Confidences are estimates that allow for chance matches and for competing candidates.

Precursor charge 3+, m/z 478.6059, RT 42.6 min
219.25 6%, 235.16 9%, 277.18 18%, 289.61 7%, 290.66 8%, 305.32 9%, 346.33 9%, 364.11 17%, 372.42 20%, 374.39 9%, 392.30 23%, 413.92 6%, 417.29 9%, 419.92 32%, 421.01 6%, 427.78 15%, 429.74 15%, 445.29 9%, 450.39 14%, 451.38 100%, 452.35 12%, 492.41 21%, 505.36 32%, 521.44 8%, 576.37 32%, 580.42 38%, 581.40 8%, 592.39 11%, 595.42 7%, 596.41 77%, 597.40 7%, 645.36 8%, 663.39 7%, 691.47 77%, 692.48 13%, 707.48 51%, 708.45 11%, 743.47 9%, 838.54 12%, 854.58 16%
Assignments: 451.38 is y1, 691.47 is b4, 580.42 is y2, 505.36 is b2, 576.37 is b3, 492.41 is b6^2, 372.42 is y3^2, 854.58 is b5, 427.78 is b5^2, 429.74 is y4^2, 692.48 is b4 iso1, 452.35 is y1 iso1, 346.33 is b4^2, 743.47 is y3, 581.40 is y2 iso1
Candidates:
1. [iTRAQ8plex]-LSADYEK[iTRAQ8plex]	80%
2. [iTRAQ8plex]-LSGEYEK[iTRAQ8plex]	15%
Observed mass: 1432.796 Da

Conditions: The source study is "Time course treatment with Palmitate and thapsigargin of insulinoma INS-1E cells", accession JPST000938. The sample was taken from Rattus rattus. The protease here was trypsin. MS2 spectra: CID, acquired on LTQ Orbitrap Velos. Expect fragment mass errors of up to 0.5 m/z.